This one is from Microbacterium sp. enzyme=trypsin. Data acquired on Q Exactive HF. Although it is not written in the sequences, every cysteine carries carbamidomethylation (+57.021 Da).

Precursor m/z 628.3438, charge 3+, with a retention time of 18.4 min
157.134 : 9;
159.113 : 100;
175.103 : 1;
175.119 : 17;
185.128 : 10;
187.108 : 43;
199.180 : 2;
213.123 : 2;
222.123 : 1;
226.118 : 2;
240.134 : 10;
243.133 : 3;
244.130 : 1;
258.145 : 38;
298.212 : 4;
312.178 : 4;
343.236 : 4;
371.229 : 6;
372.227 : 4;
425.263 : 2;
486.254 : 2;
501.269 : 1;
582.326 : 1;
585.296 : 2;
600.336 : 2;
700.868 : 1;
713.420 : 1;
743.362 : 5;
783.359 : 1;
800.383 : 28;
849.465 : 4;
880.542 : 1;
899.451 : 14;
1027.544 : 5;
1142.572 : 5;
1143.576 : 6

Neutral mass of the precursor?
Mass (neutral) 1882.010 Da, computed as (m/z − 1.00728) × 3.

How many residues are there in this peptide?
17 residues.

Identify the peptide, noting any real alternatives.
SVALIEKDKVGGTCLHR, 0.99

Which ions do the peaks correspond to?
157.134 internal AL-CO | 159.113 a2 | 175.119 y1 | 185.128 internal AL | 187.108 b2 | 240.134 b3-H2O | 243.133 internal IE | 244.130 internal KD | 258.145 b3 | 298.212 internal ALI | 312.178 y2 | 343.236 a4 | 371.229 b4 | 372.227 internal KDK | 425.263 y3 | 486.254 internal IEKD | 501.269 internal EKDK | 585.296 y4 | 743.362 y6 | 783.359 y7-NH3 | 800.383 y7 | 899.451 y8 | 1027.544 y9 | 1142.572 y10 | 1143.576 y10 iso1

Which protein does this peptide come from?
Dihydrolipoyl dehydrogenase (pdhD, A0A4Y4B627, Microbacterium maritypicum), residues 30 to 46 (other genes whose proteins hold it: 1).